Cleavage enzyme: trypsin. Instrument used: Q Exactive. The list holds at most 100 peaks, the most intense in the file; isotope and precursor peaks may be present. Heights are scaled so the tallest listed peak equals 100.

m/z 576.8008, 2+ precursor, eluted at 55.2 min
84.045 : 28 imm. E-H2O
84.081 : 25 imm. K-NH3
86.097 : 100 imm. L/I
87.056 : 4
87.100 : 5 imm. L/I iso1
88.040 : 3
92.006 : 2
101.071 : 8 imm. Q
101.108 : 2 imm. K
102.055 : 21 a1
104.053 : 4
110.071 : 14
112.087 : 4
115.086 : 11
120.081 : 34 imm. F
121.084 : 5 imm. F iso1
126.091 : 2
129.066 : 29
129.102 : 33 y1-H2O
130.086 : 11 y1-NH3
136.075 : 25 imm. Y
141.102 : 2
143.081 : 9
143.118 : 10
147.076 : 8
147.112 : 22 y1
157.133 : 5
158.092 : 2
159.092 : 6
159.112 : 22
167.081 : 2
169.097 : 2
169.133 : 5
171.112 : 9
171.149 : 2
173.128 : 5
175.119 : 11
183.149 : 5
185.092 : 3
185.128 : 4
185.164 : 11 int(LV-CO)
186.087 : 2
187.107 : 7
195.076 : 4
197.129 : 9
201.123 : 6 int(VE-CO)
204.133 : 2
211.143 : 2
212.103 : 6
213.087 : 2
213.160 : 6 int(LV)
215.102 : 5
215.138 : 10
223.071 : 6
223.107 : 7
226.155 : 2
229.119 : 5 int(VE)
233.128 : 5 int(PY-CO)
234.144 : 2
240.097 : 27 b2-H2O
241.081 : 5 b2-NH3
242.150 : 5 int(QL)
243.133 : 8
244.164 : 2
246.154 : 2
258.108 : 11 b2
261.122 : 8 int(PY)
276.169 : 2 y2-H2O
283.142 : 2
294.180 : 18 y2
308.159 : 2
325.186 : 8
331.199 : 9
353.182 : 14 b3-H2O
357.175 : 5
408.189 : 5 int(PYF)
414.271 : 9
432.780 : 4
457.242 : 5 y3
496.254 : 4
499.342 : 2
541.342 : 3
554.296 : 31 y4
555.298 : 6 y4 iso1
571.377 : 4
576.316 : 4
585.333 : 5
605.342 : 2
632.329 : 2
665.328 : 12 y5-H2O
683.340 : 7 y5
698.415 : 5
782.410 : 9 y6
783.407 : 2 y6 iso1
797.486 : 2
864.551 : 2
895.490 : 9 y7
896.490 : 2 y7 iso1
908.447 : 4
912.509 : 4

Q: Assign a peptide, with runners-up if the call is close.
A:
* EQLVEPYFK [confident, 99%]